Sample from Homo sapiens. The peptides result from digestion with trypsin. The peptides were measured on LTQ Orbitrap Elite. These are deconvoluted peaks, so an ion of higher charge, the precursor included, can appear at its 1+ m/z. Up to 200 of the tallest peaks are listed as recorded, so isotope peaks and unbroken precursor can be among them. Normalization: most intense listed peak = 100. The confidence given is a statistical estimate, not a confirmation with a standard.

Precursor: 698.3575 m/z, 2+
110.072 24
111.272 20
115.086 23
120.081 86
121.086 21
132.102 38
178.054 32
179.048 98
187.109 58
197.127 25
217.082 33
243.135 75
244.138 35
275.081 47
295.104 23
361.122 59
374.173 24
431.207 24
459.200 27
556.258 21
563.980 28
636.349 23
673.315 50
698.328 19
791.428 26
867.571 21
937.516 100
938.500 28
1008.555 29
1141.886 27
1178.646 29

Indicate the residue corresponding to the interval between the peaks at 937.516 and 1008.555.
gap=71.039; residue=alanine (A); residue mass=71.037

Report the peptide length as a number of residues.
Peptide length = 13 residues.

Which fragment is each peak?
y1 132.102
y8 937.516
y9 1008.555
y11 1178.646
b3 275.081
b5 459.200
b6 556.258
a5 431.207
Imm-H 110.072

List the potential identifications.
1. GC(cam)GLAPPHYPTLL - confident, 99%

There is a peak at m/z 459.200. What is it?
m/z 459.200, ion b5, the first 5 residues (GCGLA), charge 1+.